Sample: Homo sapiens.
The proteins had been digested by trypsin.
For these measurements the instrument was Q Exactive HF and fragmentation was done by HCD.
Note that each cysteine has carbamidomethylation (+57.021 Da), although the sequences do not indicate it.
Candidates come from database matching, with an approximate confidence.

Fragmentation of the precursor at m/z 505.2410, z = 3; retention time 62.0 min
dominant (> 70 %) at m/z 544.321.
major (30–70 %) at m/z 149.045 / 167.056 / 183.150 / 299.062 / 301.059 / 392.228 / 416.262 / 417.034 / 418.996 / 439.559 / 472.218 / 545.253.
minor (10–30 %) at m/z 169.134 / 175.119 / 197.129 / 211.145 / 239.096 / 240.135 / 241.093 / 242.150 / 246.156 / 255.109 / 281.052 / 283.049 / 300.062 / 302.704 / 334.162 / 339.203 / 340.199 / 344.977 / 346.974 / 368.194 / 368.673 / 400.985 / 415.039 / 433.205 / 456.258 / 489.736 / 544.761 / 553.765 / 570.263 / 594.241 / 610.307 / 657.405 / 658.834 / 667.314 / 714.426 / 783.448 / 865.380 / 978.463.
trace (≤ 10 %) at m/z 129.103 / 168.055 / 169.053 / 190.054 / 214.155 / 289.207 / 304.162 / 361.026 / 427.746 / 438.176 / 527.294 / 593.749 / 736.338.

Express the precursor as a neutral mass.
That works out to 1512.701 Da: (m/z − 1.00728) × 3.

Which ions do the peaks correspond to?
y11+++ = 472.22 | y5++ = 334.16 | b2+ = 197.13 | y8-H3PO4+ = 978.46 | y10-H3PO4++ = 610.31 | y7-H3PO4+ = 865.38 | y1+ = 175.12 | y8-H3PO4++ = 489.74 | a2+ = 169.13 | y9-NH3++ = 594.24 | y5+ = 667.31 | y9-H3PO4++ = 553.77 | y6-H3PO4++ = 368.67 | y11-H3PO4++ = 658.83 | y3+ = 433.21 | y4+ = 570.26 | y2+ = 304.16 | y6-H3PO4+ = 736.34 | y9-H2O++ = 593.75

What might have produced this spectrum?
VPLQLES[Phospho]PHEER (confident)